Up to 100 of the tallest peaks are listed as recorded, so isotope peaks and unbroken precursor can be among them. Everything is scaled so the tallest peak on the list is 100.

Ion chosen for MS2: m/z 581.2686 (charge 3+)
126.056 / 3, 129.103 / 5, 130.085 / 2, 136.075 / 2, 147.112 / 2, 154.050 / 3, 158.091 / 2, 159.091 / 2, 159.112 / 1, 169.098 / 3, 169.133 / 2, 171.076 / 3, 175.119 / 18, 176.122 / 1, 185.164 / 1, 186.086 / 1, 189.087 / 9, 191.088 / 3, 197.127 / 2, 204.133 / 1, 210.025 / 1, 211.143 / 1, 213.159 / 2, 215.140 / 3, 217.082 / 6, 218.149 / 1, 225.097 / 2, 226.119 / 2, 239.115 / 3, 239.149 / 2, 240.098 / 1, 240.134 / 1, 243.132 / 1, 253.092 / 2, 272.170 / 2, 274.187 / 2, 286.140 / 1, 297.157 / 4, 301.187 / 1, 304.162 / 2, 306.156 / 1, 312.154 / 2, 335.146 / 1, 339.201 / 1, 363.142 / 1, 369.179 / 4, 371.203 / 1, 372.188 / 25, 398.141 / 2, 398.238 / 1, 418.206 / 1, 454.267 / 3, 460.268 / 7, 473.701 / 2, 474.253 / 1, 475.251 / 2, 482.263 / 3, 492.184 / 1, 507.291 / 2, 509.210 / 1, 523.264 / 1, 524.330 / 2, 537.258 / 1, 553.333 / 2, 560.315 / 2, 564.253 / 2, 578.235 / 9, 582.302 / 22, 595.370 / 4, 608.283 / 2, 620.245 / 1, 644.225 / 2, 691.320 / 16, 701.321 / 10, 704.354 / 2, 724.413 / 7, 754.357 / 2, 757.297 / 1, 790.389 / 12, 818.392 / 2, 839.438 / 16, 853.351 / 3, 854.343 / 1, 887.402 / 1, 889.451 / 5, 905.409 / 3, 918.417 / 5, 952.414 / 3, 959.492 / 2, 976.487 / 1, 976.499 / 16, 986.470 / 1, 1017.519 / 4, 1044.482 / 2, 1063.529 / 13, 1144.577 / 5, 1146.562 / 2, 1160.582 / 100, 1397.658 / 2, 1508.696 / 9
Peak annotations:
y1-NH3	158.091
y1	175.119
y1 isotope	176.122
a2	189.087
b2	217.082
b7^2	363.142
y3	418.206
y4	578.235
y5	691.320
y13-H2O^2	754.357
y6	790.389
b8	853.351
y7	889.451
b9	952.414
y8	1017.519
y9	1146.562
y12	1397.658
y13-NH3	1508.696
Shortlist:
1) SEQGGHEQVVLC[Carbamidomethyl]QDR (99%)
Calculated monoisotopic mass: 1740.7849 Da
Precursor error: -0.6 ppm
Intensity explained: 23%
Species: Streptomyces rimosus
Neutral mass: 1740.784 Da
Order not fixed by the main ion series: S1-E2, G4-H6, Q13-D14

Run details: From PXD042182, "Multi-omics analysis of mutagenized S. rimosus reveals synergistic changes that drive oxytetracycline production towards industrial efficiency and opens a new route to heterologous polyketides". The sample was taken from Streptomyces rimosus subsp. rimosus. Conditions of this sample: material: cells. For digestion, trypsin was used. The peptides were measured on Q Exactive HF. Peaks come from MaxQuant's processed lists, in which most multiply charged fragments are given as 1+.